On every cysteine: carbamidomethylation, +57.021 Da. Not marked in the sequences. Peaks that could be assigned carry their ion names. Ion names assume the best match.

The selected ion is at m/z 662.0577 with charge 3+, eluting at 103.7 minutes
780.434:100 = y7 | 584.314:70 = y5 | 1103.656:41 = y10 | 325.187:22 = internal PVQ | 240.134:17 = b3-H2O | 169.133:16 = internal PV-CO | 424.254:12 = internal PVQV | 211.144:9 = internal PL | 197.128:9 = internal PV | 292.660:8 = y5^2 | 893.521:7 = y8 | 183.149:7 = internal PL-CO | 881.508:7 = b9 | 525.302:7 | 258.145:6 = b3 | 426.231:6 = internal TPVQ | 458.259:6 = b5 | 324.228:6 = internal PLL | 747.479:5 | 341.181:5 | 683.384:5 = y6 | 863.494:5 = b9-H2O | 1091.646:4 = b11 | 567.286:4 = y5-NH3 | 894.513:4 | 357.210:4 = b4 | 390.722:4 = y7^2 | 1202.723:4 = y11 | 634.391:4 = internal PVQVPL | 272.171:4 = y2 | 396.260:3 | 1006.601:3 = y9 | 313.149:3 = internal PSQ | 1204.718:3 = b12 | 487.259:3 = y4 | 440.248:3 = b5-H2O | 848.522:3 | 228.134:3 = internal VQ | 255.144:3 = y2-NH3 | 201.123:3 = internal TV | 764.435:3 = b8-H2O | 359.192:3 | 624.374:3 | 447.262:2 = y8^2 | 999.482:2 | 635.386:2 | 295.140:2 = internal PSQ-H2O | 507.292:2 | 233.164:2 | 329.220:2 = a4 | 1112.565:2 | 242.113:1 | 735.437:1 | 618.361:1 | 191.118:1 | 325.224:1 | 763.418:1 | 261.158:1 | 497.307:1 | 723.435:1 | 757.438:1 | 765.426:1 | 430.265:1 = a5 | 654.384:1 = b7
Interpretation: GTVVTPVQVPLLPVPSQPR
Match confidence: 0.99
Molecular formula: C91H154N24O25
Monoisotopic mass: 1983.1517 Da
Precursor error: -0.2 ppm
Share of listed intensity explained: 88%
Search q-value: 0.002
Taxon: Homo sapiens
Neutral mass: 1983.151 Da
Residues the ladder does not order: G1-V3, P6-V7, S16-Q17, P18-R19

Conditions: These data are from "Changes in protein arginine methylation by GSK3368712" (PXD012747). Taxonomy: Homo sapiens. Digestion enzyme: trypsin. Ions fragmented via HCD.